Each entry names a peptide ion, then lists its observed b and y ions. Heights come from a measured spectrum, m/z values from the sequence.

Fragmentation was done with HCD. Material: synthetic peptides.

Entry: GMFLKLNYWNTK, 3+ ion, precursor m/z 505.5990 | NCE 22
m/z = 189.069; int = 13; ann = b2+ / m/z = 336.138; int = 2; ann = b3+ / m/z = 362.203; int = 1; ann = y3+ / m/z = 533.788; int = 8; ann = y8++ / m/z = 548.283; int = 3; ann = y4+ / m/z = 590.330; int = 18; ann = y9++ / m/z = 663.864; int = 100; ann = y10++ / m/z = 711.346; int = 1; ann = y5+ /
m/z = 825.389; int = 1; ann = y6+ / m/z = 938.473; int = 2; ann = y7+

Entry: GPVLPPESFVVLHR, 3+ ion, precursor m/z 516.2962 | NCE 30
m/z = 155.081; int = 20; ann = b2+ / m/z = 175.119; int = 4; ann = y1+ / m/z = 254.150; int = 24; ann = b3+ / m/z = 312.178; int = 2; ann = y2+ / m/z = 367.234; int = 5; ann = b4+ / m/z = 385.737; int = 1; ann = y6++ / m/z = 425.262; int = 4; ann = y3+ / m/z = 429.253; int = 1; ann = y7++ /
m/z = 524.330; int = 8; ann = y4+ / m/z = 542.301; int = 19; ann = y9++ / m/z = 590.827; int = 100; ann = y10++ / m/z = 623.399; int = 5; ann = y5+ / m/z = 647.369; int = 5; ann = y11++ / m/z = 770.467; int = 2; ann = y6+ / m/z = 857.499; int = 4; ann = y7+ / m/z = 924.483; int = 1; ann = b9+ /
m/z = 986.542; int = 2; ann = y8+ / m/z = 1083.595; int = 10; ann = y9+

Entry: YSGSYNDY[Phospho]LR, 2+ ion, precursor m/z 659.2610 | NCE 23
m/z = 175.119; int = 8; ann = y1+ / m/z = 251.103; int = 52; ann = b2+ / m/z = 288.203; int = 10; ann = y2+ / m/z = 308.124; int = 7; ann = b3+ / m/z = 395.156; int = 19; ann = b4+ / m/z = 462.187; int = 12; ann = y6++ / m/z = 505.703; int = 10; ann = y7++ / m/z = 531.233; int = 19; ann = y3+ /
m/z = 534.213; int = 54; ann = y8++ / m/z = 558.219; int = 7; ann = b5+ / m/z = 577.729; int = 61; ann = y9++ / m/z = 646.260; int = 28; ann = y4+ / m/z = 672.262; int = 5; ann = b6+ / m/z = 760.303; int = 68; ann = y5+ / m/z = 787.289; int = 4; ann = b7+ / m/z = 923.366; int = 54; ann = y6+ /
m/z = 1010.398; int = 28; ann = y7+ / m/z = 1067.419; int = 100; ann = y8+ / m/z = 1154.451; int = 36; ann = y9+

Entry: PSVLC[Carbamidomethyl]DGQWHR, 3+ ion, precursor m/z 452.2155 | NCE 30
m/z = 156.593; int = 6; ann = y2++ / m/z = 175.119; int = 59; ann = y1+ / m/z = 185.092; int = 40; ann = b2+ / m/z = 249.632; int = 8; ann = y3++ / m/z = 284.160; int = 40; ann = b3+ / m/z = 312.178; int = 55; ann = y2+ / m/z = 313.662; int = 2; ann = y4++ / m/z = 342.172; int = 22; ann = y5++ /
m/z = 397.245; int = 27; ann = b4+ / m/z = 399.686; int = 2; ann = y6++ / m/z = 479.701; int = 55; ann = y7++ / m/z = 498.257; int = 100; ann = y3+ / m/z = 536.243; int = 71; ann = y8++ / m/z = 557.275; int = 7; ann = b5+ / m/z = 585.777; int = 14; ann = y9++ / m/z = 626.316; int = 25; ann = y4+ /
m/z = 629.293; int = 29; ann = y10++ / m/z = 672.302; int = 9; ann = b6+ / m/z = 683.337; int = 66; ann = y5+ / m/z = 798.364; int = 65; ann = y6+ / m/z = 857.382; int = 2; ann = b8+ / m/z = 958.395; int = 69; ann = y7+ / m/z = 1071.479; int = 38; ann = y8+

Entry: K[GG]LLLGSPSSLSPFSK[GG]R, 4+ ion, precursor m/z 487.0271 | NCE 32
m/z = 175.119; int = 9; ann = y1+ / m/z = 252.648; int = 2; ann = y3++ / m/z = 356.229; int = 18; ann = b2+ / m/z = 374.709; int = 52; ann = y5++ / m/z = 407.219; int = 4; ann = y10+++ / m/z = 417.257; int = 11; ann = y2+ / m/z = 418.225; int = 13; ann = y6++ / m/z = 436.230; int = 6; ann = y11+++ /
m/z = 455.237; int = 2; ann = y12+++ / m/z = 469.313; int = 53; ann = b3+ / m/z = 504.289; int = 63; ann = y3+ / m/z = 561.799; int = 2; ann = y9++ / m/z = 582.397; int = 10; ann = b4+ / m/z = 610.325; int = 29; ann = y10++ / m/z = 639.419; int = 24; ann = b5+ / m/z = 651.357; int = 37; ann = y4+ /
m/z = 653.841; int = 3; ann = y11++ / m/z = 726.451; int = 21; ann = b6+ / m/z = 748.410; int = 100; ann = y5+ / m/z = 835.442; int = 53; ann = y6+ / m/z = 948.526; int = 10; ann = y7+ / m/z = 997.568; int = 3; ann = b9+ / m/z = 1035.558; int = 13; ann = y8+ / m/z = 1122.590; int = 12; ann = y9+ /
m/z = 1219.643; int = 2; ann = y10+

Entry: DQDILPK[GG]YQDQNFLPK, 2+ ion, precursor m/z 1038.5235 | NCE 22
m/z = 244.093; int = 2; ann = b2+ / m/z = 244.166; int = 22; ann = y2+ / m/z = 357.250; int = 4; ann = y3+ / m/z = 359.120; int = 21; ann = b3+ / m/z = 472.204; int = 43; ann = b4+ / m/z = 585.288; int = 34; ann = b5+ / m/z = 746.383; int = 100; ann = y11++ / m/z = 802.925; int = 38; ann = y12++ /
m/z = 859.467; int = 5; ann = y13++ / m/z = 861.446; int = 3; ann = y7+ / m/z = 916.981; int = 6; ann = y14++ / m/z = 924.479; int = 6; ann = b7+ / m/z = 981.010; int = 6; ann = y15++ / m/z = 989.505; int = 8; ann = y8+ / m/z = 1087.542; int = 3; ann = b8+ / m/z = 1152.568; int = 11; ann = y9+ /
m/z = 1330.627; int = 3; ann = b10+ / m/z = 1394.706; int = 3; ann = y10+ / m/z = 1491.759; int = 76; ann = y11+ / m/z = 1604.843; int = 11; ann = y12+ / m/z = 1832.881; int = 6; ann = b14+

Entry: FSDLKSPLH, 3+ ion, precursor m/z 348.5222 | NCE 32
m/z = 156.077; int = 100; ann = y1+ / m/z = 183.610; int = 2; ann = y3++ / m/z = 235.108; int = 2; ann = b2+ / m/z = 269.161; int = 12; ann = y2+ / m/z = 291.174; int = 4; ann = y5++ / m/z = 347.716; int = 5; ann = y6++ / m/z = 350.135; int = 5; ann = b3+ / m/z = 366.214; int = 22; ann = y3+ /
m/z = 405.229; int = 1; ann = y7++ / m/z = 448.745; int = 3; ann = y8++ / m/z = 453.246; int = 28; ann = y4+ / m/z = 581.341; int = 15; ann = y5+ / m/z = 694.425; int = 2; ann = y6+

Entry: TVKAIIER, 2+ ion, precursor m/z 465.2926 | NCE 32
m/z = 175.119; int = 13; ann = y1+ / m/z = 201.123; int = 11; ann = b2+ / m/z = 304.162; int = 3; ann = y2+ / m/z = 365.235; int = 47; ann = y6++ / m/z = 400.255; int = 6; ann = b4+ / m/z = 414.769; int = 4; ann = y7++ / m/z = 417.246; int = 16; ann = y3+ / m/z = 513.340; int = 1; ann = b5+ /
m/z = 530.330; int = 36; ann = y4+ / m/z = 601.367; int = 100; ann = y5+ / m/z = 729.462; int = 90; ann = y6+ / m/z = 828.530; int = 2; ann = y7+

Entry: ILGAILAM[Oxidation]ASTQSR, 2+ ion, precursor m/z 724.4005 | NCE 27
m/z = 175.119; int = 4; ann = y1+ / m/z = 227.175; int = 23; ann = b2+ / m/z = 262.151; int = 9; ann = y2+ / m/z = 284.197; int = 24; ann = b3+ / m/z = 355.234; int = 81; ann = b4+ / m/z = 390.210; int = 7; ann = y3+ / m/z = 434.203; int = 4; ann = y8++ / m/z = 468.318; int = 44; ann = b5+ /
m/z = 490.745; int = 8; ann = y9++ / m/z = 491.257; int = 14; ann = y4+ / m/z = 547.287; int = 7; ann = y10++ / m/z = 578.289; int = 24; ann = y5+ / m/z = 581.402; int = 13; ann = b6+ / m/z = 611.316; int = 8; ann = y12++ / m/z = 649.326; int = 29; ann = y6+ / m/z = 652.439; int = 7; ann = b7+ /
m/z = 667.858; int = 6; ann = y13++ / m/z = 796.362; int = 42; ann = y7+ / m/z = 799.475; int = 4; ann = b8+ / m/z = 867.399; int = 96; ann = y8+ / m/z = 870.512; int = 5; ann = b9+ / m/z = 980.483; int = 100; ann = y9+ / m/z = 1093.567; int = 38; ann = y10+ / m/z = 1164.604; int = 6; ann = y11+ /
m/z = 1221.626; int = 45; ann = y12+ / m/z = 1334.710; int = 3; ann = y13+

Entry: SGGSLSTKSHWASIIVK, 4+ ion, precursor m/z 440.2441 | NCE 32
m/z = 145.061; int = 40; ann = b2+ / m/z = 147.113; int = 66; ann = y1+ / m/z = 202.082; int = 21; ann = b3+ / m/z = 246.181; int = 40; ann = y2+ / m/z = 289.114; int = 6; ann = b4+ / m/z = 359.265; int = 12; ann = y3+ / m/z = 402.198; int = 4; ann = b5+ / m/z = 452.926; int = 5; ann = y12+++ /
m/z = 471.736; int = 5; ann = b10++ / m/z = 472.349; int = 4; ann = y4+ / m/z = 477.282; int = 6; ann = y8++ / m/z = 490.621; int = 12; ann = y13+++ / m/z = 519.631; int = 15; ann = y14+++ / m/z = 520.798; int = 11; ann = y9++ / m/z = 538.638; int = 16; ann = y15+++ / m/z = 557.646; int = 22; ann = y16+++ /
m/z = 559.381; int = 24; ann = y5+ / m/z = 584.846; int = 14; ann = y10++ / m/z = 600.294; int = 15; ann = b12++ / m/z = 630.419; int = 40; ann = y6+ / m/z = 635.369; int = 27; ann = y11++ / m/z = 643.810; int = 8; ann = b13++ / m/z = 678.885; int = 100; ann = y12++ / m/z = 700.352; int = 4; ann = b14++ /
m/z = 718.373; int = 4; ann = b8+ / m/z = 735.427; int = 24; ann = y13++ / m/z = 778.943; int = 6; ann = y14++ / m/z = 807.454; int = 4; ann = y15++ / m/z = 816.498; int = 27; ann = y7+ / m/z = 942.464; int = 2; ann = b10+ / m/z = 953.557; int = 6; ann = y8+ / m/z = 1040.589; int = 11; ann = y9+

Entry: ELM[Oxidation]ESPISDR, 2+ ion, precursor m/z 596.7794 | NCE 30
m/z = 175.119; int = 17; ann = y1+ / m/z = 243.134; int = 6; ann = b2+ / m/z = 290.146; int = 5; ann = y2+ / m/z = 337.677; int = 2; ann = y6++ / m/z = 377.178; int = 24; ann = y3+ / m/z = 390.169; int = 7; ann = b3+ / m/z = 475.716; int = 9; ann = y8++ / m/z = 490.262; int = 5; ann = y4+ /
m/z = 532.258; int = 1; ann = y9++ / m/z = 587.315; int = 100; ann = y5+ / m/z = 674.347; int = 48; ann = y6+ / m/z = 803.389; int = 45; ann = y7+ / m/z = 903.413; int = 5; ann = b8+ / m/z = 950.425; int = 16; ann = y8+

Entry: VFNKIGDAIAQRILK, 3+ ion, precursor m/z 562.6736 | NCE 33
m/z = 147.113; int = 35; ann = y1+ / m/z = 247.144; int = 40; ann = b2+ / m/z = 260.197; int = 15; ann = y2+ / m/z = 329.224; int = 3; ann = y5++ / m/z = 361.187; int = 11; ann = b3+ / m/z = 364.742; int = 21; ann = y6++ / m/z = 373.281; int = 4; ann = y3+ / m/z = 387.711; int = 3; ann = b7++ /
m/z = 421.285; int = 11; ann = y7++ / m/z = 423.229; int = 4; ann = b8++ / m/z = 456.803; int = 25; ann = y8++ / m/z = 489.282; int = 8; ann = b4+ / m/z = 529.382; int = 11; ann = y4+ / m/z = 542.827; int = 47; ann = y10++ / m/z = 599.369; int = 58; ann = y11++ / m/z = 602.366; int = 11; ann = b5+ /
m/z = 659.388; int = 3; ann = b6+ / m/z = 663.417; int = 48; ann = y12++ / m/z = 713.912; int = 9; ann = b13++ / m/z = 720.438; int = 82; ann = y13++ / m/z = 728.478; int = 100; ann = y6+ / m/z = 770.454; int = 4; ann = b14++ / m/z = 774.414; int = 8; ann = b7+ / m/z = 793.972; int = 42; ann = y14++ /
m/z = 841.562; int = 13; ann = y7+ / m/z = 845.452; int = 24; ann = b8+ / m/z = 912.599; int = 13; ann = y8+ / m/z = 958.536; int = 2; ann = b9+ / m/z = 1027.626; int = 5; ann = y9+ / m/z = 1084.647; int = 31; ann = y10+ / m/z = 1197.731; int = 16; ann = y11+

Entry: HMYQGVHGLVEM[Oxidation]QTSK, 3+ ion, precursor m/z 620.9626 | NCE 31
m/z = 147.113; int = 30; ann = y1+ / m/z = 234.145; int = 41; ann = y2+ / m/z = 269.107; int = 89; ann = b2+ / m/z = 335.193; int = 19; ann = y3+ / m/z = 427.192; int = 74; ann = b7++ / m/z = 432.170; int = 7; ann = b3+ / m/z = 455.703; int = 96; ann = b8++ / m/z = 463.251; int = 4; ann = y4+ /
m/z = 512.245; int = 59; ann = b9++ / m/z = 560.229; int = 4; ann = b4+ / m/z = 561.779; int = 37; ann = b10++ / m/z = 573.285; int = 56; ann = y10++ / m/z = 610.286; int = 15; ann = y5+ / m/z = 617.250; int = 33; ann = b5+ / m/z = 626.301; int = 33; ann = b11++ / m/z = 651.330; int = 7; ann = y12++ /
m/z = 699.818; int = 15; ann = b12++ / m/z = 715.359; int = 4; ann = y13++ / m/z = 716.318; int = 100; ann = b6+ / m/z = 739.329; int = 26; ann = y6+ / m/z = 763.848; int = 4; ann = b13++ / m/z = 796.891; int = 56; ann = y14++ / m/z = 838.398; int = 37; ann = y7+ / m/z = 853.377; int = 15; ann = b7+ /
m/z = 862.411; int = 33; ann = y15++ / m/z = 951.482; int = 15; ann = y8+ / m/z = 1008.503; int = 59; ann = y9+ / m/z = 1145.562; int = 19; ann = y10+

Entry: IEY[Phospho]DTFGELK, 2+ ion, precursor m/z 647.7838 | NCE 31
m/z = 147.113; int = 22; ann = y1+ / m/z = 243.134; int = 46; ann = b2+ / m/z = 260.197; int = 36; ann = y2+ / m/z = 389.239; int = 7; ann = y3+ / m/z = 446.261; int = 44; ann = y4+ / m/z = 486.164; int = 12; ann = b3+ / m/z = 591.242; int = 13; ann = y9++ / m/z = 593.329; int = 28; ann = y5+ /
m/z = 601.191; int = 7; ann = b4+ / m/z = 694.377; int = 29; ann = y6+ / m/z = 702.238; int = 3; ann = b5+ / m/z = 809.404; int = 28; ann = y7+ / m/z = 906.328; int = 4; ann = b7+ / m/z = 1035.371; int = 6; ann = b8+ / m/z = 1052.434; int = 100; ann = y8+ / m/z = 1181.476; int = 54; ann = y9+